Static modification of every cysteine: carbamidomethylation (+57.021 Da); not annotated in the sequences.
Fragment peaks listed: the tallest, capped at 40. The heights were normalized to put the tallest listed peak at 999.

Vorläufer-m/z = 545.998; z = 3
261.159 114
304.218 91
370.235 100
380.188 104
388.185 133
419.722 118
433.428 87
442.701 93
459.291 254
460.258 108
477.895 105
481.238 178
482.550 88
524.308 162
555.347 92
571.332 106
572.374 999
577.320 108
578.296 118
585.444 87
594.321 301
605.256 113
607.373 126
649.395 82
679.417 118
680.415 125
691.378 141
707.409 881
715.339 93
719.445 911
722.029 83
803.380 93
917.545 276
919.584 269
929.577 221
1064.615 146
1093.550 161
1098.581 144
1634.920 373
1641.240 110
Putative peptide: TIEHLLPLFLAQLK, probability 0.90
Mods: none | Chemical formula: C79H130N18O19 | Monoisotopic mass: 1634.9760 Da | Intensity explained: 55% | Cleavages seen: 6 of 13 | Measured neutral mass: 1634.972 Da | Residues whose order the peaks leave open: T1-H4, P7-L8, A11-K14
Fragment assignments: y5 572.37; y6 719.45; b6 707.41; b5 594.32; b8 917.55; y4 459.29; y8 929.58; b4 481.24; b9 1064.62; int. LF 261.16; y5-NH3 555.35

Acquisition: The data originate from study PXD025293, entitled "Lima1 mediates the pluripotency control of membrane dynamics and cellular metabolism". The sample analysed here came from Mus musculus. Recorded for this sample: treatment: proximity-dependent biotinylation of Lima1 interactors; extract: anti-biotin antibody enrichment of biotinylated peptides. Digest: trypsin. Spectra from timsTOF Pro. Charge deconvolution was applied to those fragments whose charge was readable.